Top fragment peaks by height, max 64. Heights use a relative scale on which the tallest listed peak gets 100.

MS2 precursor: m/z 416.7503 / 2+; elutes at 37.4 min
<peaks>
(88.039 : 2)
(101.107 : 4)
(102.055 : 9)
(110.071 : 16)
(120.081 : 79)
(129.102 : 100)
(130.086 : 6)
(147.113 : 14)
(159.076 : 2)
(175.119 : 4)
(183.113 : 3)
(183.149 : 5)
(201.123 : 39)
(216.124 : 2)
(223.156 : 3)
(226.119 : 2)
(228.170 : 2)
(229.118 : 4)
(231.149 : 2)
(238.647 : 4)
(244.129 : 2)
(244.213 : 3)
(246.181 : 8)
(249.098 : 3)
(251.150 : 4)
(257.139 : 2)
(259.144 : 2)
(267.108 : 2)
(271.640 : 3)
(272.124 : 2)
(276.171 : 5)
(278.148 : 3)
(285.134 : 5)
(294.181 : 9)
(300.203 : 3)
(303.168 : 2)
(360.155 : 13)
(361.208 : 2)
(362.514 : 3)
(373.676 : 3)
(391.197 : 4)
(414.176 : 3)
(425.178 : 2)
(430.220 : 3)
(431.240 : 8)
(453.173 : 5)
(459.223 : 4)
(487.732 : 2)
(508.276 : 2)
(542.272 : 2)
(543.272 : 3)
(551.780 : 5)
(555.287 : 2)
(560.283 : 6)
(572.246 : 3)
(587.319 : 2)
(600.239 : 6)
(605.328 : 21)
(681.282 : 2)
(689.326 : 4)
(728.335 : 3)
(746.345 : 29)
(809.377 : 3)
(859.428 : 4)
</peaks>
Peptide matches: {"KVPFDVK": 0.99}
Molecular formula: C40H65N9O10 | Calculated mass: 831.4854 Da | Precursor error: +0.7 ppm | Cleavages seen: 5 of 6 | Source protein: ethanolamine kinase (EHI_152340, C4LSS1) | Species: Entamoeba histolytica | Measured neutral mass: 831.486 Da
Explained peaks:
<peaks>
(88.039 : 2) (immonium D)
(101.107 : 4) (a1)
(102.055 : 9) (unassigned)
(110.071 : 16) (unassigned)
(120.081 : 79) (immonium F)
(129.102 : 100) (y1-H2O)
(130.086 : 6) (y1-NH3)
(147.113 : 14) (y1)
(159.076 : 2) (unassigned)
(175.119 : 4) (unassigned)
(183.113 : 3) (unassigned)
(183.149 : 5) (unassigned)
(201.123 : 39) (unassigned)
(216.124 : 2) (unassigned)
(223.156 : 3) (unassigned)
(226.119 : 2) (unassigned)
(228.170 : 2) (b2)
(229.118 : 4) (unassigned)
(231.149 : 2) (unassigned)
(238.647 : 4) (unassigned)
(244.129 : 2) (unassigned)
(244.213 : 3) (unassigned)
(246.181 : 8) (y2)
(249.098 : 3) (unassigned)
(251.150 : 4) (unassigned)
(257.139 : 2) (unassigned)
(259.144 : 2) (unassigned)
(267.108 : 2) (unassigned)
(271.640 : 3) (unassigned)
(272.124 : 2) (unassigned)
(276.171 : 5) (unassigned)
(278.148 : 3) (unassigned)
(285.134 : 5) (unassigned)
(294.181 : 9) (unassigned)
(300.203 : 3) (unassigned)
(303.168 : 2) (y5²⁺)
(360.155 : 13) (int(PFD))
(361.208 : 2) (y3)
(362.514 : 3) (unassigned)
(373.676 : 3) (unassigned)
(391.197 : 4) (unassigned)
(414.176 : 3) (unassigned)
(425.178 : 2) (unassigned)
(430.220 : 3) (unassigned)
(431.240 : 8) (unassigned)
(453.173 : 5) (unassigned)
(459.223 : 4) (int(VPFD))
(487.732 : 2) (unassigned)
(508.276 : 2) (y4)
(542.272 : 2) (unassigned)
(543.272 : 3) (unassigned)
(551.780 : 5) (unassigned)
(555.287 : 2) (unassigned)
(560.283 : 6) (unassigned)
(572.246 : 3) (unassigned)
(587.319 : 2) (b5)
(600.239 : 6) (unassigned)
(605.328 : 21) (y5)
(681.282 : 2) (unassigned)
(689.326 : 4) (unassigned)
(728.335 : 3) (unassigned)
(746.345 : 29) (unassigned)
(809.377 : 3) (unassigned)
(859.428 : 4) (unassigned)
</peaks>

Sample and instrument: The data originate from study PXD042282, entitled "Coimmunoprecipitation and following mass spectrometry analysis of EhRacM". Sample organism: Entamoeba histolytica HM-1:IMSS. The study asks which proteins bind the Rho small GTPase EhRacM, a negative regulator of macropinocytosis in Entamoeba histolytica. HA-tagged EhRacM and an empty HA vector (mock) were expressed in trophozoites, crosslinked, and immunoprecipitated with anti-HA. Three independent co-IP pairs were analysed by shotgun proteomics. Sample details: strain: HM-1:IMSS; material: trophozoites; genotype: empty vector (pEhEx-HA mock); treatment: DSP crosslinking; medium: BIS medium; extract: anti-HA co-immunoprecipitation eluate. The peptides result from digestion with trypsin. Acquisition instrument: Orbitrap Fusion Lumos.